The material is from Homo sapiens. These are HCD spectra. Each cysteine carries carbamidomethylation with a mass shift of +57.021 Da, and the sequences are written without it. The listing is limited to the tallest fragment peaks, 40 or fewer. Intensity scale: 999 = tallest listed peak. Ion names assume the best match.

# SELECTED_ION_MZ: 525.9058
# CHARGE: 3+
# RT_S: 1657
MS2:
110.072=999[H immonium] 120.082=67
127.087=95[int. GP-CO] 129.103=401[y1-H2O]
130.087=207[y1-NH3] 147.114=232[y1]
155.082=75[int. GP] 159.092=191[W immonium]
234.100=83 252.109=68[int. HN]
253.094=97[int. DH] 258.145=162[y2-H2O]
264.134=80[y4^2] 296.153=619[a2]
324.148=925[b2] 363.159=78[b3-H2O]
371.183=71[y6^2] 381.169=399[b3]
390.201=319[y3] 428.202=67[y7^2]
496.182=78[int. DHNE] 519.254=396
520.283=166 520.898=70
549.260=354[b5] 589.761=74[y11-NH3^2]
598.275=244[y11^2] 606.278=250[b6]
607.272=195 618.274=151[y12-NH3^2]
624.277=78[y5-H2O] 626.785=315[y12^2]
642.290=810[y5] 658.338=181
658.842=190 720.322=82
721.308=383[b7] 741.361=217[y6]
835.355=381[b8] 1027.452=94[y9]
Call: HWGPAGDNVDHNEK
Probability correct: 0.99
PTMs: none; Molecular formula: C67H94N22O23; Theoretical neutral mass: 1574.6862 Da; Precursor mass error: +5.9 ppm; From protein: PDCD10 and GCKIII kinases-associated protein 1 (PGCKA1, Q8IY42); Location: 191-204